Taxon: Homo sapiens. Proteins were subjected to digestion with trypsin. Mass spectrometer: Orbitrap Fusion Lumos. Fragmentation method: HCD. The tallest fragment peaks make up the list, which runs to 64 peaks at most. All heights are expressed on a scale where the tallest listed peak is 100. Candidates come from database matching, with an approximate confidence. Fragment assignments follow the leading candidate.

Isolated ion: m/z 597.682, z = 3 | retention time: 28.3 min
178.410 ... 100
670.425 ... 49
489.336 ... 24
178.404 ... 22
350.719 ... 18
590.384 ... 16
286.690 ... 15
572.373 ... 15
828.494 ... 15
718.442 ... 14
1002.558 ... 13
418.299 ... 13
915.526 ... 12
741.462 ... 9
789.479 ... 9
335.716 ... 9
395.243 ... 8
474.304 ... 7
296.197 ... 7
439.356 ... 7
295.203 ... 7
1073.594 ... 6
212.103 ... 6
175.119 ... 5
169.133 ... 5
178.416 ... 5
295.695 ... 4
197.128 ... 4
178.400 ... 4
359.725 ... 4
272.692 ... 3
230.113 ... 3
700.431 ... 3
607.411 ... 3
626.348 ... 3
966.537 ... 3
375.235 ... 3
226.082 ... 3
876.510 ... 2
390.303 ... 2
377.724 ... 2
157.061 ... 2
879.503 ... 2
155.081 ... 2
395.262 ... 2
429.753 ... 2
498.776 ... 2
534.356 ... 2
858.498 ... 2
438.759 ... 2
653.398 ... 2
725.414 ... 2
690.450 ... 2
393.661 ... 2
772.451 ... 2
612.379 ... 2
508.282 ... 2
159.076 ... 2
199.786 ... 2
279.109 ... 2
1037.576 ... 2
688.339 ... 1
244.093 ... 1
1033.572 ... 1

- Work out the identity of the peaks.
  y1: 175.12
y3: 375.24
y4: 474.30
y6: 670.43
y6²⁺: 335.72
y7: 741.46
y8: 828.49
y9: 915.53
y10: 1002.56
y11: 1073.59
b1: 418.30
b2: 489.34
b3: 590.38
b4: 718.44
b5: 789.48
b6: 876.51
y6-NH3: 653.40
b3-H2O: 572.37
b4-H2O: 700.43
b5-NH3: 772.45
b6-H2O: 858.50
a1: 390.30
a4: 690.45
internal AS: 159.08
internal PV-CO: 169.13
internal PV: 197.13
internal TQ-H2O: 212.10
internal TQ: 230.11
internal PVV: 296.20
internal PVVV: 395.26

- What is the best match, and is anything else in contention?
  [+304.2071]-LATQASSSAPVVVTR
Probability correct: 0.99
Other possibilities: n/a

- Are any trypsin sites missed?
  No.

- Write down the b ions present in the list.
  b1, b2, b3, b4, b5 and b6.